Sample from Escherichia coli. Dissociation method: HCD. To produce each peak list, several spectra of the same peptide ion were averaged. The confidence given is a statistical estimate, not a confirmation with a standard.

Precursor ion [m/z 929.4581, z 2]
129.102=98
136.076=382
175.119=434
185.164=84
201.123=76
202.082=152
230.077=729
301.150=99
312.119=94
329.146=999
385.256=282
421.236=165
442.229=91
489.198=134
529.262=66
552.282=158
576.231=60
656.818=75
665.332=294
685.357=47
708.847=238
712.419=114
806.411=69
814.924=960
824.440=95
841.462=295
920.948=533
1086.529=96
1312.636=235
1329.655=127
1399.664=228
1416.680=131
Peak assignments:
175.119,y1
385.256,y3
712.419,y6
841.462,y7
552.282,y9²⁺
1329.655,y11
665.332,y11²⁺
1416.680,y12
708.847,y12²⁺
814.924,y14²⁺
230.077,b2
329.146,b3
442.229,b4
529.262,b5
824.440,y7-NH3
1086.529,y9-NH3
1312.636,y11-NH3
656.818,y11-NH3²⁺
1399.664,y12-NH3
806.411,y14-NH3²⁺
312.119,b3-NH3
202.082,a2
301.150,a3
920.948,parent-NH3²⁺
201.123,IS internal
489.198,PEFD internal
Interpretation: NDVISPEFDENGRPLR
Conf.: confident
Modified residues: none
Chemical formula: C79H124N24O28
Calculated mass: 1856.9017 Da
Share of listed intensity explained: 89%
Bonds covered: 9 of 15
Protein's organism: Escherichia coli